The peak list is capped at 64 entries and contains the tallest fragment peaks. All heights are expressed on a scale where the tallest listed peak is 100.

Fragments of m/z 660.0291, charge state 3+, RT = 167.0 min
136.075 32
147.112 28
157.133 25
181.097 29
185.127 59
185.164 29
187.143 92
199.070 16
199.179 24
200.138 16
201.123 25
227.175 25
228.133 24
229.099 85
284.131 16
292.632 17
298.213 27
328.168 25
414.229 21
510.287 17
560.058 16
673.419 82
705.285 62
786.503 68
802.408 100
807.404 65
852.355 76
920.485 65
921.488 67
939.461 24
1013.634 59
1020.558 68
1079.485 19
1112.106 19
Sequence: KEDSMNFINLLSNVLIK (confidence 99%)
Formula: C88H148N22O27S; Calculated mass: 1977.0605 Da; Explained intensity: 34%; From protein: Nucleoporin NUP170 (NUP170, P38181); Species: Saccharomyces cerevisiae; Measured neutral mass: 1977.065 Da
Fragment annotation:
136.075 32 n/a
147.112 28 y_1
157.133 25 n/a
181.097 29 n/a
185.127 59 n/a
185.164 29 n/a
187.143 92 y_3^2+
199.070 16 n/a
199.179 24 n/a
200.138 16 n/a
201.123 25 n/a
227.175 25 n/a
228.133 24 n/a
229.099 85 n/a
284.131 16 n/a
292.632 17 n/a
298.213 27 n/a
328.168 25 n/a
414.229 21 n/a
510.287 17 n/a
560.058 16 n/a
673.419 82 y_6
705.285 62 b_6
786.503 68 y_7
802.408 100 n/a
807.404 65 n/a
852.355 76 b_7
920.485 65 n/a
921.488 67 n/a
939.461 24 n/a
1013.634 59 y_9
1020.558 68 n/a
1079.485 19 b_9
1112.106 19 n/a

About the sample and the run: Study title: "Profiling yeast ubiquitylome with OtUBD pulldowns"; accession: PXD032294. The sample was sourced from Saccharomyces cerevisiae. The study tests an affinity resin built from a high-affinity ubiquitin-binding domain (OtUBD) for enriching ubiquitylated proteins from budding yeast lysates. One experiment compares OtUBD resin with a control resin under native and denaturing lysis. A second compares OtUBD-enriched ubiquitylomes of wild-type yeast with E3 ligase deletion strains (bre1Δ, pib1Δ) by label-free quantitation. Sample details: material: whole cell lysate, affinity pulldown eluate; medium: YPD; time: mid-exponential phase. Proteins were subjected to digestion with trypsin. Measured on Q Exactive.